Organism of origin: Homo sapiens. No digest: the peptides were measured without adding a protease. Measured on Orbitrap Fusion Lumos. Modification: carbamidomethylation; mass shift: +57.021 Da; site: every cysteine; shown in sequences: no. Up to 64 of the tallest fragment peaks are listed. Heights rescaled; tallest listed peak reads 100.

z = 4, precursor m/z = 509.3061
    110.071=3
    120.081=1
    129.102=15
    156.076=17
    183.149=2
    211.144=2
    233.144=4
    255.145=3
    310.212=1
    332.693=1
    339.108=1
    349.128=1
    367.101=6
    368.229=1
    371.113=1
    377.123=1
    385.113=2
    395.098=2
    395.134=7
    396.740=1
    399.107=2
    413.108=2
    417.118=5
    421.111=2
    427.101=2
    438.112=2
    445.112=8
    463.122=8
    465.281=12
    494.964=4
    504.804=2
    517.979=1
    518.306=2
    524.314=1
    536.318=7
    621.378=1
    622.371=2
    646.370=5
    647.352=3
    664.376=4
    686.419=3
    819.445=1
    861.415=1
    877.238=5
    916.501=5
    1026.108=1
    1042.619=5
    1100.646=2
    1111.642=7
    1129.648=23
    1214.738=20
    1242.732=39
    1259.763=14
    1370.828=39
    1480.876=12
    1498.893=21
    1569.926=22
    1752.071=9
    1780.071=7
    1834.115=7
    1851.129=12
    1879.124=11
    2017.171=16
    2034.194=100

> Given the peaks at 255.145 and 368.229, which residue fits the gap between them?
Here the gap is 113.084, a match for leucine or isoleucine (L/I) with its residue mass of 113.084.

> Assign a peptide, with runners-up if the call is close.
VSRMRSVLISLKQAPLVH
Confidence: 0.99

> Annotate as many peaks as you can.
110.071 is Imm-H | 156.076 is y1+ | 183.149 is PL-CO internal | 211.144 is PL internal | 233.144 is y4++ | 255.145 is y2+ | 310.212 is PLV internal | 332.693 is y6++ | 368.229 is y3+ | 396.740 is y7++ | 465.281 is y4+ | 504.804 is p-H2O++++ | 536.318 is y5+ | 647.352 is y6-NH3+ | 664.376 is y6+ | 1042.619 is b9+ | 1111.642 is b10-H2O+ | 1129.648 is b10+ | 1214.738 is a11+ | 1242.732 is b11+ | 1370.828 is b12+ | 1480.876 is b13-H2O+ | 1498.893 is b13+ | 1569.926 is b14+ | 1752.071 is a16+ | 1780.071 is b16+ | 1851.129 is a17+ | 1879.124 is b17+ | 2034.194 is p+